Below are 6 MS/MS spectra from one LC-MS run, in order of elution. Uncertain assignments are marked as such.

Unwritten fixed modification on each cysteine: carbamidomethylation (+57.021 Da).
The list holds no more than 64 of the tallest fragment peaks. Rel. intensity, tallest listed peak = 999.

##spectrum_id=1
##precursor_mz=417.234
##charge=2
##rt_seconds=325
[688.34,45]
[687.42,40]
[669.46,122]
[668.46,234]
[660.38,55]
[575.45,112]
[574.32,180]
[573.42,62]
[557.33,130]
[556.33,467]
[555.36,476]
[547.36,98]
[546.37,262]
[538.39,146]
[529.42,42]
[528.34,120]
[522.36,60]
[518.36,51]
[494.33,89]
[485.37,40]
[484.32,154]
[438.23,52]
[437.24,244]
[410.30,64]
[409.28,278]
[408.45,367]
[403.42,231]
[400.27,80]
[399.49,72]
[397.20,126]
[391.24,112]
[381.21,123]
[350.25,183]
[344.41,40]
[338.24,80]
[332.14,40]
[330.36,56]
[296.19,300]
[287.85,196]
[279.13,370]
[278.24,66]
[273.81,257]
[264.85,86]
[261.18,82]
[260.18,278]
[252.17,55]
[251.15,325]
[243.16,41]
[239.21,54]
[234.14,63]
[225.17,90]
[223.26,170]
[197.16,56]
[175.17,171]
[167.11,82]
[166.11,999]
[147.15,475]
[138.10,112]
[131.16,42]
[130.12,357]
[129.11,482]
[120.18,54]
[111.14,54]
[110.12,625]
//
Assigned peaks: y1 at 147.15, y2 at 260.18, y3 at 397.20, y4 at 484.32, y5 at 555.36, y5^2 at 278.24, y6 at 668.46, b1 at 166.11, b2 at 279.13, b3 at 350.25, b4 at 437.24, b5 at 574.32, b5^2 at 287.85, b6 at 687.42, y1-H2O at 129.11, b3-H2O at 332.14, a1 at 138.10, a2 at 251.15, precursor-H2O^2 at 408.45, Imm-H at 110.12, b4 M+1 at 438.23, y4 M+1 at 485.37, y6 M+1 at 669.46
Interpretation: [Formyl]-HLASHIK
Certainty: 85%
PTMs: formylation on the N-terminus; Calculated monoisotopic mass: 832.4555 Da

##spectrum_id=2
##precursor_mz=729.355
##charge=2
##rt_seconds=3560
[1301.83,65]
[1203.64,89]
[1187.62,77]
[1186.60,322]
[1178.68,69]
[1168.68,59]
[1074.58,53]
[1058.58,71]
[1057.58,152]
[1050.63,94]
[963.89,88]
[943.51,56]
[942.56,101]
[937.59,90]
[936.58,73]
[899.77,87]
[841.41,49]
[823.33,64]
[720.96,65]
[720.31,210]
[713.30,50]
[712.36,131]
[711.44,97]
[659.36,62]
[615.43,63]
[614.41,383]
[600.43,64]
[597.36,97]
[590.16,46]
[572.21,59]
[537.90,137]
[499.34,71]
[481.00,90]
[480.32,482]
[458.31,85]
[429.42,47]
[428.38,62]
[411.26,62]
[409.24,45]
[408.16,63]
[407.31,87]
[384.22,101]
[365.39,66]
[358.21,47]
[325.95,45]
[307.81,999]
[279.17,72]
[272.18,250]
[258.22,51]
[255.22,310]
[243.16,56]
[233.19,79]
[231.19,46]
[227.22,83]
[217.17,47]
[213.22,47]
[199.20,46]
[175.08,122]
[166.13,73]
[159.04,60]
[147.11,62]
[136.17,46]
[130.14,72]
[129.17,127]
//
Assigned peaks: y1 at 175.08, y2 at 272.18, y3 at 428.38, y4 at 614.41, y7^2 at 480.32, y8 at 1074.58, y8^2 at 537.90, y9 at 1203.64, b2 at 255.22, b3 at 384.22, b4 at 499.34, b5 at 600.43, b9 at 1186.60, y3-NH3 at 411.26, y4-NH3 at 597.36, y5-NH3 at 712.36, y6-NH3 at 841.41, y7-NH3 at 942.56, y8-NH3 at 1057.58, b9-H2O at 1168.68, a2 at 227.22, y5-H2O or b6-H2O at 711.44, precursor-H2O^2 at 720.31, Imm-W at 159.04, y4 M+1 at 615.43, y5-NH3 M+1 at 713.30, y7-NH3 M+1 at 943.51, y8-NH3 M+1 at 1058.58, b9 M+1 at 1187.62
Interpretation: [Formyl]-LIEDTEDWRPR
Certainty: 85%
PTMs: formylation on the N-terminus; Calculated monoisotopic mass: 1456.6947 Da

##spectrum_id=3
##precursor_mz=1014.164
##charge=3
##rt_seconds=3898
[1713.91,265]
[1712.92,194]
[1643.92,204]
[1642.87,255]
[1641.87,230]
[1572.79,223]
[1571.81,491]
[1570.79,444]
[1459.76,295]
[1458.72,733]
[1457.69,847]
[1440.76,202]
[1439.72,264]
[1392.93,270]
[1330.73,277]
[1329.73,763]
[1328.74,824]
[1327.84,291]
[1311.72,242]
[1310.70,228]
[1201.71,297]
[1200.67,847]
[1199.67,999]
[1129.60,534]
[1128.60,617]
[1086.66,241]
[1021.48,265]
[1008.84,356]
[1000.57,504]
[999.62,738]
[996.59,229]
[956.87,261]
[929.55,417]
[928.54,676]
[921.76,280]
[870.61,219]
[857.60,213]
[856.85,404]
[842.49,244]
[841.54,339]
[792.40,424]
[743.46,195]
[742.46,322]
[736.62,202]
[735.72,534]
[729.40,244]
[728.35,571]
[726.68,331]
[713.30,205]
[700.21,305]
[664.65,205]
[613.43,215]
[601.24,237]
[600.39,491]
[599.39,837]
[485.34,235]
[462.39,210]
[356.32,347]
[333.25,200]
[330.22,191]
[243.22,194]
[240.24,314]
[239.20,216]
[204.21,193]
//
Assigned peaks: y2 at 204.21, y3 at 333.25, y4 at 462.39, y5 at 599.39, y6 at 728.35, y7 at 841.54, y8 at 928.54, y9 at 999.62, y10 at 1128.60, y13 at 1457.69, y14 at 1570.79, y15 at 1641.87, y25^2 at 1392.93, b3 at 356.32, b4 at 485.34, b4^2 at 243.22, b5 at 613.43, b6 at 742.46, b7 at 870.61, b9 at 1086.66, b13^2 at 735.72, b14^2 at 792.40, b17^2 at 956.87, b18^2 at 1021.48, b2-H2O at 239.20, b2-NH3 at 240.24, y16^2 or b15^2 at 856.85, b16^2 or y17^2 at 921.76, y11 or b10 at 1199.67, b11-H2O or y12-H2O at 1310.70, b11-NH3 or y12-NH3 at 1311.72, b11 or y12 at 1328.74, y16 or b15 at 1712.92, b6 M+1 at 743.46, y8 M+1 at 929.55, y9 M+1 at 1000.57, y10 M+1 at 1129.60, y13 M+1 at 1458.72, y14 M+1 at 1571.81, y15 M+1 at 1642.87
Interpretation: KQVEQEKSELQ[Deamidated]AALEEAEASLEHEEGK
Certainty: 40%
Could also be: KQVEQEKSELQAALEEAEASLEHEEGK isolated at M+1 (20%)

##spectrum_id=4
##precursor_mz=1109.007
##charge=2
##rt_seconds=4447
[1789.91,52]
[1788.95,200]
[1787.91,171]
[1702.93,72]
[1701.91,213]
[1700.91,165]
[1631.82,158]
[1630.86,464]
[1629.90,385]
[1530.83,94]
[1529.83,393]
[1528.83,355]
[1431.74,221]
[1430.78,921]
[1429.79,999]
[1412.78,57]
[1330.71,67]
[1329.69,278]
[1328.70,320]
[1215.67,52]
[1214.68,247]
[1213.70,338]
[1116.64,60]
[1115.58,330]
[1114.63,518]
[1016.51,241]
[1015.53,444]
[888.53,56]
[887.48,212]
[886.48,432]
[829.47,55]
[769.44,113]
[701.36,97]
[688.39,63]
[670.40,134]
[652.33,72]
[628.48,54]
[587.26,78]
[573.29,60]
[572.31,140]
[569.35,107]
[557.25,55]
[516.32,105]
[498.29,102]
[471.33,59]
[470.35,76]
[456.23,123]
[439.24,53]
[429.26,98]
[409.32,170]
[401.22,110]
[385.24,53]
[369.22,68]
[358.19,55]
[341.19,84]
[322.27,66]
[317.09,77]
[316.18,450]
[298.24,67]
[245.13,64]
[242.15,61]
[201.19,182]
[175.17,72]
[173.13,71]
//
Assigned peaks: y1 at 175.17, y2 at 322.27, y3 at 409.32, y4 at 572.31, y5 at 701.36, y6 at 829.47, y7 at 886.48, y8 at 1015.53, y9 at 1114.63, y10 at 1213.70, y11 at 1328.70, y12 at 1429.79, y13 at 1528.83, y14 at 1629.90, y15 at 1700.91, y16 at 1787.91, b2 at 201.19, b3 at 316.18, b4 at 429.26, b5 at 516.32, b6 at 587.26, b7 at 688.39, b9 at 888.53, b13 at 1330.71, y12-NH3 at 1412.78, b3-H2O at 298.24, b5-H2O at 498.29, b6-H2O at 569.35, b7-H2O at 670.40, b8-H2O at 769.44, a2 at 173.13, a4 at 401.22, y4 M+1 at 573.29, y7 M+1 at 887.48, y8 M+1 at 1016.51, y9 M+1 at 1115.58, y10 M+1 at 1214.68, y11 M+1 at 1329.69, y12 M+1 at 1430.78, y13 M+1 at 1529.83, y14 M+1 at 1630.86, y15 M+1 at 1701.91, y16 M+1 at 1788.95
Interpretation: AEDLSATVTDVVEGQEYSFR isolated at M+1
Certainty: 85%
PTMs: none; Calculated monoisotopic mass: 2215.0281 Da

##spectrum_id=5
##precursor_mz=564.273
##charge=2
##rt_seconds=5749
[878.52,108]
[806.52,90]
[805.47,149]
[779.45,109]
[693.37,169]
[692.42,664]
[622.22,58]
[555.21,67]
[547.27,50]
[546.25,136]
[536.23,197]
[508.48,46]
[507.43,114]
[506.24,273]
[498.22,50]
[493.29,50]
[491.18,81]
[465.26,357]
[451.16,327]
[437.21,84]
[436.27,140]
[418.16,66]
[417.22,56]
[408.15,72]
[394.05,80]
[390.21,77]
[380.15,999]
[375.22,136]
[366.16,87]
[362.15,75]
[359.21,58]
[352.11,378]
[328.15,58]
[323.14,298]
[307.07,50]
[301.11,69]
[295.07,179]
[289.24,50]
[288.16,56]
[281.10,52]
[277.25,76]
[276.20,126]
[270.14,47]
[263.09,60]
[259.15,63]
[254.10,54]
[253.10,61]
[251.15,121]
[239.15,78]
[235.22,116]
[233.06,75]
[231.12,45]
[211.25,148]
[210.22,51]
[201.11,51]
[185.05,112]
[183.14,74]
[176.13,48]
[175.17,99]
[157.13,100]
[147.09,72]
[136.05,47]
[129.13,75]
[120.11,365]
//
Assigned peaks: y1 at 175.17, y2 at 276.20, y3 at 375.22, y4 at 506.24, y5 at 692.42, y6 at 805.47, b2 at 323.14, b3 at 436.27, b4 at 622.22, y1-H2O at 157.13, y2-NH3 at 259.15, b3-H2O at 418.16, a2 at 295.07, a3 at 408.15, Imm-F at 120.11, y4 M+1 at 507.43, y5 M+1 at 693.37, y6 M+1 at 806.52
Interpretation: [Formyl]-M[Oxidation]FLWMVTR
Certainty: 85%
PTMs: formylation on the N-terminus and oxidation on M1; Calculated monoisotopic mass: 1126.5304 Da

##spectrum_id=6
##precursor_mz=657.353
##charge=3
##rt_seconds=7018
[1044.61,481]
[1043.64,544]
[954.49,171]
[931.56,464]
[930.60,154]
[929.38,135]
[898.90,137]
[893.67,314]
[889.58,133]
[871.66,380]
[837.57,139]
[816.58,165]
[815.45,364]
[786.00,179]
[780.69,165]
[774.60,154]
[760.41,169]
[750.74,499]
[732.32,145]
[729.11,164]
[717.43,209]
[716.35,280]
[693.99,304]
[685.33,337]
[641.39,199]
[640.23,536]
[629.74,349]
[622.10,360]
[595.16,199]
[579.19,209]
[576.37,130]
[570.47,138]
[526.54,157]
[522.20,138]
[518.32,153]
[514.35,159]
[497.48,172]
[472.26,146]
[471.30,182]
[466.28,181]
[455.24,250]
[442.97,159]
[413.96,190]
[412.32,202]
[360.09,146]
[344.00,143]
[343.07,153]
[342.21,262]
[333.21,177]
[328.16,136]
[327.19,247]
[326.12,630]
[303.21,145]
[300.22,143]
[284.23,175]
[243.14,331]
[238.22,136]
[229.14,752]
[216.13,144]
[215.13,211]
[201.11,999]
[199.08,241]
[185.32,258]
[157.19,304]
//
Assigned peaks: y2 at 303.21, y5 at 716.35, y6 at 815.45, y7 at 930.60, y8 at 1043.64, y8^2 at 522.20, y10^2 at 629.74, b2 at 229.14, b3 at 342.21, b4 at 471.30, y1-H2O at 157.19, b13-H2O^2 at 760.41, a2 at 201.11, y4 or y9^2 at 579.19, y6 M+1 at 816.58
Interpretation: DLLELQTLIDVHFEQR isolated at M+1
Certainty: 65%
Could also be: DLLELQ[Deamidated]TLIDVHFEQR (15%)

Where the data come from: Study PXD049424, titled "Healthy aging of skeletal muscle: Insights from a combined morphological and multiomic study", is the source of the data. The sample was taken from Homo sapiens. Sample details: material: skeletal muscle biopsy; clinical group: healthy (no neuromuscular disorder); extract: whole tissue protein lysate, tryptic digest. Protease: trypsin. Instrument used: Orbitrap Fusion Lumos. Fragmentation used: HCD. Fragments were measured at unit resolution, so match them within 0.5 m/z.